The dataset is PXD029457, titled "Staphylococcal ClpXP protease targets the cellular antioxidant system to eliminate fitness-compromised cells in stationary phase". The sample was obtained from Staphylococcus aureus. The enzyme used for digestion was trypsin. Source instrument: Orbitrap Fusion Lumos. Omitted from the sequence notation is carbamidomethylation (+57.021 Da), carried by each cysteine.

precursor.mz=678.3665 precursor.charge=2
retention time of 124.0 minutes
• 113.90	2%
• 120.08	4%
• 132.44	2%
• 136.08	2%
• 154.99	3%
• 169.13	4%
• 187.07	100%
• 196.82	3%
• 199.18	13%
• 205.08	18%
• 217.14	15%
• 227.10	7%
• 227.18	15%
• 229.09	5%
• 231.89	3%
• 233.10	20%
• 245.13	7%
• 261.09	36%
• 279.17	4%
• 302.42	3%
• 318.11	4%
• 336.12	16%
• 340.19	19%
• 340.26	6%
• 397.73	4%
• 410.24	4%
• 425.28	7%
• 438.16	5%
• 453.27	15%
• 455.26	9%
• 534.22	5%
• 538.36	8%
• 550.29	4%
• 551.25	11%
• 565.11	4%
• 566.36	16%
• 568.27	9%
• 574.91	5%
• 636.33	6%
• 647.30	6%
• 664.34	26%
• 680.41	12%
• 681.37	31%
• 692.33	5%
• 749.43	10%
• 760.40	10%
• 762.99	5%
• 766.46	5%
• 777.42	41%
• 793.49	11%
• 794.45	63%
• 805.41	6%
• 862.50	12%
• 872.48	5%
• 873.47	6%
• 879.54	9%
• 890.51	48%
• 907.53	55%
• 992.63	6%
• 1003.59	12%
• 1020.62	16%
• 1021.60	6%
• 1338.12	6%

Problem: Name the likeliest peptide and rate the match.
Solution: {"LLNNPELLLMEG": "99%"}

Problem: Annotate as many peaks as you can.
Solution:
m/z 187.07: y2-H2O
m/z 199.18: a2
m/z 205.08: y2
m/z 217.14: LM-CO internal
m/z 227.10: PE internal
m/z 227.18: b2
m/z 229.09: NN internal
m/z 233.10: ME-CO internal
m/z 245.13: LM internal
m/z 261.09: ME internal
m/z 318.11: y3-H2O
m/z 336.12: y3
m/z 340.19: PEL internal
m/z 340.26: LLL internal
m/z 453.27: PELL internal
m/z 455.26: b4
m/z 566.36: PELLL internal
m/z 664.34: b6-NH3
m/z 681.37: b6
m/z 777.42: b7-NH3
m/z 794.45: b7
m/z 879.54: a8
m/z 890.51: b8-NH3
m/z 907.53: b8
m/z 1003.59: b9-NH3
m/z 1020.62: b9

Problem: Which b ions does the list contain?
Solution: b2, b4, b6, b7, b8 and b9.

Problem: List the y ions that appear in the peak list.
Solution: y2 and y3.